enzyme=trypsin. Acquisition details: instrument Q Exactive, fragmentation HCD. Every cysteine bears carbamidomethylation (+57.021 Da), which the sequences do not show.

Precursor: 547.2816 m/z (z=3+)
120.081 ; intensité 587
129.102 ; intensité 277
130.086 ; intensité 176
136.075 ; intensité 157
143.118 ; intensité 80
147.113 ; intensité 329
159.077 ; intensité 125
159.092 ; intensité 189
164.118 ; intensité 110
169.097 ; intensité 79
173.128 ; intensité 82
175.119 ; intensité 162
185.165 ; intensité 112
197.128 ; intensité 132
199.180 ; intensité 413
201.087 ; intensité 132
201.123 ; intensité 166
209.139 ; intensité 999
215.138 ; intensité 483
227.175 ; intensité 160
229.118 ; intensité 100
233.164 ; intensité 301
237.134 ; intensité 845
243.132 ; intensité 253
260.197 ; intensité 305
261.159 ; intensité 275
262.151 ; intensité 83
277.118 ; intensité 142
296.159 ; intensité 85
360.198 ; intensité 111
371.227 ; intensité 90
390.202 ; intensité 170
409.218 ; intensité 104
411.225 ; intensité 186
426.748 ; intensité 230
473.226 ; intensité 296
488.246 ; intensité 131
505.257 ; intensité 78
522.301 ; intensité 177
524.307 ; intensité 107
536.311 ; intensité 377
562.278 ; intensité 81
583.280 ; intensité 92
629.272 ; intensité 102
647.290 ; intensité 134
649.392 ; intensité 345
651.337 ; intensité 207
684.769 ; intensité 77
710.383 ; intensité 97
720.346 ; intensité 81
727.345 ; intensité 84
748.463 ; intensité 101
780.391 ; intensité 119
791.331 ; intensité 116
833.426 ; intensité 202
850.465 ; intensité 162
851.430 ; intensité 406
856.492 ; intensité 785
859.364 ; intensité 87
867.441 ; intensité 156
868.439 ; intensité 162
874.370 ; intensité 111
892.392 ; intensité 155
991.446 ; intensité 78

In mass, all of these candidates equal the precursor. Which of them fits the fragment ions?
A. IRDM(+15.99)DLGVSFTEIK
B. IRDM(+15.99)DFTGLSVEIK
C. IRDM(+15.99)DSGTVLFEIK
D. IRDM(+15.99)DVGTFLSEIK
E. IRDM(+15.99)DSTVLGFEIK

C: IRDM(+15.99)DSGTVLFEIK. Matches among the b and y ions: 3 for A, 3 for B, 9 for C, 3 for D and 4 for E.

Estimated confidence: 0.99
Annotated peaks: [(120.08, "F immonium"), (536.31, "y(4)"), (649.39, "y(5)"), (147.11, "y(1)"), (260.20, "y(2)"), (129.10, "y(1)-H2O"), (130.09, "y(1)-NH3"), (390.20, "LFE internal"), (892.39, "b(8)"), (647.29, "b(5)"), (791.33, "b(7)"), (874.37, "b(8)-H2O"), (629.27, "b(5)-H2O"), (748.46, "y(6)"), (583.28, "b(5)-CH4SO"), (371.23, "y(3)-H2O"), (991.45, "b(9)")]